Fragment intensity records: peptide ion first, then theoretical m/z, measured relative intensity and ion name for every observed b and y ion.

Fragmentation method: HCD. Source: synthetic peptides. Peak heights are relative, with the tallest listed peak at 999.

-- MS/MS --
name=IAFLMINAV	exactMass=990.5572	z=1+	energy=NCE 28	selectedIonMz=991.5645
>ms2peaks
332.20; 762 b3
445.28; 565 b4
576.32; 999 b5
689.41; 212 b6
803.45; 134 b7
874.49; 280 b8

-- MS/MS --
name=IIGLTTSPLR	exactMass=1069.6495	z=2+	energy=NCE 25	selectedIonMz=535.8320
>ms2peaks
175.12; 11 y1
227.18; 329 b2
284.20; 200 b3
288.20; 2 y2
337.70; 7 y6++
385.26; 31 y3
394.24; 4 y7++
397.28; 59 b4
422.75; 4 y8++
472.29; 64 y4
479.29; 72 y9++
498.33; 24 b5
573.34; 167 y5
599.38; 5 b6
674.38; 429 y6
686.41; 4 b7
783.46; 1 b8
787.47; 55 y7
844.49; 999 y8
957.57; 41 y9

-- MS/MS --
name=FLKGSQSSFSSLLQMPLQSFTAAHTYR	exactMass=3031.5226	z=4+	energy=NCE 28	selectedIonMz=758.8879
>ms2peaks
175.12; 102 y1
261.16; 74 b2
338.18; 43 y2
389.25; 27 b3
439.23; 98 y3
464.57; 98 y12+++
508.25; 25 y13+++
527.26; 47 y9++
535.27; 43 b10++
576.29; 187 y4
578.79; 36 b11++
591.29; 116 y10++
626.33; 53 y16+++
635.33; 55 b12++
647.33; 121 y5
647.83; 82 y11++
661.37; 49 b6
691.87; 32 b13++
696.36; 999 y12++
718.36; 133 y6
748.40; 63 b7
755.90; 32 b14++
761.88; 489 y13++
762.38; 526 y20+++
791.39; 27 y21+++
819.41; 224 y7
821.42; 51 b15++
825.91; 204 y14++
835.43; 122 b8
865.44; 288 b24+++
869.95; 24 b16++
882.45; 154 y15++
938.99; 32 y16++
953.48; 41 b26+++
962.49; 85 y26+++
966.48; 159 y8
982.50; 123 b9
982.51; 123 y17++
990.52; 33 b18++
1026.02; 62 y18++
1053.51; 261 y9
1069.53; 36 b10
1156.56; 88 b11
1181.57; 118 y10
1269.65; 68 b12
1294.65; 44 y11
1382.73; 30 b13
1391.71; 209 y12

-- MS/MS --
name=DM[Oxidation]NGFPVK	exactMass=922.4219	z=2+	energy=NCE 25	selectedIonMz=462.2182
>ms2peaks
147.11; 757 y1
246.18; 113 y2
263.07; 293 b2
343.23; 675 y3
377.11; 34 b3
404.70; 112 y7++
434.13; 61 b4
490.30; 104 y4
547.32; 292 y5
581.20; 61 b5
661.37; 999 y6

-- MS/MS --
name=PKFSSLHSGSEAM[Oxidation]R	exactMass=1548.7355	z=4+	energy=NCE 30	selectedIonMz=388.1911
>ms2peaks
175.12; 753 y1
197.10; 200 y3++
226.15; 595 b2
266.48; 85 b7+++
314.50; 216 b9+++
322.15; 999 y2
373.22; 179 b3
393.19; 556 y3
399.22; 384 b7++
442.73; 154 b8++
471.25; 238 b9++
514.76; 471 b10++
547.29; 130 b5
579.28; 139 b11++

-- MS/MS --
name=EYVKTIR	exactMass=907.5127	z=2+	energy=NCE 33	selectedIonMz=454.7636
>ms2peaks
175.12; 203 y1
259.18; 117 y4++
288.20; 133 y2
293.11; 316 b2
308.71; 141 y5++
389.25; 707 y3
390.24; 252 y6++
517.35; 999 y4
616.41; 747 y5
779.48; 43 y6

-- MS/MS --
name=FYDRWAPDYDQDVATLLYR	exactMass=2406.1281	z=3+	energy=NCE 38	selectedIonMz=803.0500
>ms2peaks
175.12; 695 y1
338.18; 234 y2
451.27; 232 y3
564.35; 291 y4
582.27; 389 b4
665.40; 462 y5
736.44; 999 y6
768.35; 196 b5
835.50; 604 y7
839.38; 653 b6
950.53; 506 y8
1051.46; 659 b8
1078.59; 198 y9
1193.62; 92 y10
1329.55; 249 b10
1572.64; 151 b12

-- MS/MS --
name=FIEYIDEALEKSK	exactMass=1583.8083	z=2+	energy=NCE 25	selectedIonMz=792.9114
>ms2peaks
147.11; 68 y1
234.14; 195 y2
261.16; 779 b2
362.24; 185 y3
390.20; 637 b3
491.28; 167 y4
516.78; 27 y9++
553.27; 393 b4
598.31; 167 y10++
604.37; 109 y5
662.84; 999 y11++
666.35; 124 b5
675.40; 152 y6
676.34; 8 b11++
719.38; 263 y12++
781.38; 146 b6
804.45; 363 y7
910.42; 32 b7
919.47; 794 y8
981.46; 77 b8
1032.56; 547 y9
1094.54; 45 b9
1195.62; 567 y10
1223.58; 60 b10
1324.66; 761 y11
1351.68; 15 b11
1437.75; 15 y12
1438.71; 38 b12

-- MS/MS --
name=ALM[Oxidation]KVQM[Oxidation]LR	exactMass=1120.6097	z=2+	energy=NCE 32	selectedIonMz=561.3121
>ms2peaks
175.12; 899 y1
185.13; 505 b2
288.20; 200 y2
332.16; 225 b3
395.73; 211 y6++
435.24; 220 y3
460.26; 139 b4
469.25; 999 y7++
525.79; 136 y8++
559.33; 148 b5
563.30; 749 y4
662.37; 975 y5
790.46; 682 y6
937.50; 131 y7

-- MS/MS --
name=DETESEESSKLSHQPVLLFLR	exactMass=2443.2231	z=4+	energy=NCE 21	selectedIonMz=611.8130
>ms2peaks
245.08; 316 b2
346.12; 59 b3
429.28; 47 y7++
435.27; 19 y3
475.17; 18 b4
548.36; 12 y4
595.27; 26 b16+++
628.35; 26 y16+++
657.36; 149 y17+++
661.44; 30 y5
700.38; 237 y18+++
734.06; 999 y19+++
794.34; 18 b14++
857.56; 49 y7
892.40; 13 b16++
985.54; 20 y17++

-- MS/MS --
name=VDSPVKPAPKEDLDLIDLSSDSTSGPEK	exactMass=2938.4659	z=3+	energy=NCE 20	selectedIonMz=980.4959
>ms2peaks
147.11; 80 y1
215.10; 65 b2
302.13; 68 b3
373.21; 121 y3
430.23; 141 y4
498.26; 160 b5
517.26; 142 y5
626.35; 168 b6
632.33; 133 b12++
705.34; 210 y7
746.39; 317 b14++
794.44; 320 b8
802.93; 416 b15++
820.37; 226 y8
859.47; 699 b16++
907.40; 493 y9
916.99; 537 b17++
994.43; 999 y10
1017.04; 171 b19++
1060.56; 55 b20++
1073.52; 97 y20++
1107.52; 404 y11
1118.07; 143 b21++
1157.57; 75 y22++
1222.54; 933 y12
1335.63; 393 y13
1448.71; 111 y14
1563.74; 77 y15

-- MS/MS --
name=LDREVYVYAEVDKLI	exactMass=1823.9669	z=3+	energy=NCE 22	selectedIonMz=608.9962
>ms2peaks
132.10; 668 y1
245.19; 139 y2
388.70; 80 b6++
394.23; 127 y7++
438.23; 126 b7++
475.76; 196 y8++
488.31; 143 y4
519.77; 232 b8++
587.38; 241 y5
613.33; 92 b5
619.81; 143 b10++
656.36; 77 y11++
716.42; 362 y6
776.39; 246 b6
787.46; 327 y7
790.90; 340 b13++
847.44; 999 b14++
875.46; 570 b7
950.52; 214 y8
1038.53; 137 b8

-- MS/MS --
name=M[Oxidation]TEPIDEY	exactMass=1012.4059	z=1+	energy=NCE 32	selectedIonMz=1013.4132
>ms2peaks
182.08; 70 y1
249.09; 999 b2
311.12; 38 y2
378.13; 559 b3
426.15; 116 y3
475.19; 67 b4
539.23; 37 y4
588.27; 39 b5
636.29; 809 y5
703.30; 30 b6
765.33; 14 y6
832.34; 24 b7

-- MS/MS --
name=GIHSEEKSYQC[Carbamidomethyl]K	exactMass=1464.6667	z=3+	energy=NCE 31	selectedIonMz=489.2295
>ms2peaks
147.11; 144 y1
171.11; 117 b2
307.14; 252 y2
308.17; 301 b3
343.15; 54 y5++
395.20; 71 b4
407.20; 98 y6++
434.71; 63 b8++
435.20; 196 y3
471.72; 246 y7++
516.24; 39 b9++
524.25; 134 b5
536.24; 37 y8++
579.76; 899 y9++
598.27; 271 y4
648.29; 999 y10++
653.29; 241 b6
685.30; 886 y5
781.38; 87 b7
813.39; 61 y6
942.43; 56 y7
1158.51; 44 y9